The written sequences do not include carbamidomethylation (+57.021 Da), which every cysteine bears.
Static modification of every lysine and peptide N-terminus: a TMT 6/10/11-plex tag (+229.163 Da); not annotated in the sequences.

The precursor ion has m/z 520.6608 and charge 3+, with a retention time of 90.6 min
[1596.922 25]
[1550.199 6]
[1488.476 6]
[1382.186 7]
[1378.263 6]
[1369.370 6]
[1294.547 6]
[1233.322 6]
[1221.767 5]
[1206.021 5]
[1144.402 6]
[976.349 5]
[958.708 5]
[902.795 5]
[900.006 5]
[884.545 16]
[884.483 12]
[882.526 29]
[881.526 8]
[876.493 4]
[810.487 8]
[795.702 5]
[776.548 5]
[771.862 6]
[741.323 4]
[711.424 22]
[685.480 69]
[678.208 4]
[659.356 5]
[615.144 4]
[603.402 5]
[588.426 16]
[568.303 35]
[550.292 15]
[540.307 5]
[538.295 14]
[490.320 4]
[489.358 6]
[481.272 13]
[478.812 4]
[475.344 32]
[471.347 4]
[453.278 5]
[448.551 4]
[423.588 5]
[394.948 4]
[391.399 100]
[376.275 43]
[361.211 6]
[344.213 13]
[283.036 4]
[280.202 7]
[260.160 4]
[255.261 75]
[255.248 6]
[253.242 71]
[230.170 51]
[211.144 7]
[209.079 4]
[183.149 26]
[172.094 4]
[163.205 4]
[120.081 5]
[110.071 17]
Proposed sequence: NHSPPIPLVK - 99%
Modifications: only the fixed ones
Calculated monoisotopic mass: 1558.9601 Da
Precursor error: +0.3 ppm
Share of listed intensity explained: 34%
Bonds covered: 7 of 9
From protein: Protein disulfide-isomerase (MGAL_10B042352, A0A8B6BL85)
Location: 201-210
Species: Mytilus galloprovincialis
Residues whose order the peaks leave open: P4-I6
Peak labels: 376.28 is y1, 475.34 is y2, 588.43 is y3, 685.48 is y4, 344.21 is b1, 481.27 is b2, 568.30 is b3, 550.29 is b3-18, 453.28 is a2, 540.31 is a3, 110.07 is immonium H, 230.17 is whole tag

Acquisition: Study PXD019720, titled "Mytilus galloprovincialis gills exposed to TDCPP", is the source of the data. The sample derives from Mytilus galloprovincialis. Recorded for this sample: run type: fraction series; material: gills; mixed conditions: control, solvent control (acetone) and TDCPP 10 µg/L at 7 and 28 days; extract: high pH reversed-phase peptide fraction; fraction: fraction 7. Protease used: trypsin. The mass spectrometer was LTQ Orbitrap Elite.